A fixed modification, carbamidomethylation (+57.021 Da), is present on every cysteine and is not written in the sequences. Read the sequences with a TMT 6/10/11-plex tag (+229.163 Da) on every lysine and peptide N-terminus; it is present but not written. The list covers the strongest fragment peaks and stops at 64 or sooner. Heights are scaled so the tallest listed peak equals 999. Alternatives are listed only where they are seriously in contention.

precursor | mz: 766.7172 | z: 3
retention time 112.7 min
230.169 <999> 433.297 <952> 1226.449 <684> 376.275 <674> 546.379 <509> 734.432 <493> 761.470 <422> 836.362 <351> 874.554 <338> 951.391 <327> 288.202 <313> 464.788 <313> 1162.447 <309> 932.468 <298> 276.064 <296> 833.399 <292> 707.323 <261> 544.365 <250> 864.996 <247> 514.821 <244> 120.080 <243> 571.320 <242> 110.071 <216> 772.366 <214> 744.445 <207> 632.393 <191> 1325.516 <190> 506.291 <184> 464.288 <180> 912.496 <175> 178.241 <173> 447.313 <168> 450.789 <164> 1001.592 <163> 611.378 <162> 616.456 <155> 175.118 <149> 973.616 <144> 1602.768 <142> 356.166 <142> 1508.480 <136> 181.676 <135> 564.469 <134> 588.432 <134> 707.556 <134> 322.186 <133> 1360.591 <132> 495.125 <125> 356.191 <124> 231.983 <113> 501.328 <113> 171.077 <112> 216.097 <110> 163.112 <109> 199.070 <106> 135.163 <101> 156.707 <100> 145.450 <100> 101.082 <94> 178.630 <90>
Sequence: M(+15.99)SNEEDCDVVINTLGK (very strong, 99%)
Calculated monoisotopic mass: 2297.1285 Da | Bond coverage: 10 of 15 | Protein match: Polymeric immunoglobulin receptor (PIGR, A0ABI7W8F2) | Organism: Felis catus | Observed mass: 2297.130 Da
Ion assignments:
230.169 <999>[intact tag] 433.297 <952>[y(2)+] 1226.449 <684>[b(8)+] 376.275 <674>[y(1)+] 546.379 <509>[y(3)+] 734.432 <493>[?] 761.470 <422>[y(5)+] 836.362 <351>[b(5)+] 874.554 <338>[y(6)+] 951.391 <327>[b(6)+] 288.202 <313>[?] 464.788 <313>[?] 1162.447 <309>[b(8)-CH4SO+] 932.468 <298>[?] 276.064 <296>[?] 833.399 <292>[?] 707.323 <261>[b(4)+] 544.365 <250>[?] 864.996 <247>[?] 514.821 <244>[?] 120.080 <243>[?] 571.320 <242>[?] 110.071 <216>[?] 772.366 <214>[b(5)-CH4SO+] 744.445 <207>[y(5)-NH3+] 632.393 <191>[?] 1325.516 <190>[b(9)+] 506.291 <184>[?] 464.288 <180>[?] 912.496 <175>[?] 178.241 <173>[?] 447.313 <168>[?] 450.789 <164>[?] 1001.592 <163>[?] 611.378 <162>[?] 616.456 <155>[?] 175.118 <149>[?] 973.616 <144>[y(7)+] 1602.768 <142>[?] 356.166 <142>[?] 1508.480 <136>[?] 181.676 <135>[?] 564.469 <134>[?] 588.432 <134>[?] 707.556 <134>[?] 322.186 <133>[?] 1360.591 <132>[b(10)-CH4SO+] 495.125 <125>[?] 356.191 <124>[?] 231.983 <113>[?] 501.328 <113>[?] 171.077 <112>[?] 216.097 <110>[?] 163.112 <109>[?] 199.070 <106>[?] 135.163 <101>[?] 156.707 <100>[?] 145.450 <100>[?] 101.082 <94>[?] 178.630 <90>[?]

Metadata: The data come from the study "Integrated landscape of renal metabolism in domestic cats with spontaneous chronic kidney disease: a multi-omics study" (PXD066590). In terms of species, the sample is from Felis catus. Sample details: material: kidney cortex. The sample was digested using trypsin. The experiment used Orbitrap Fusion Lumos as its mass spectrometer.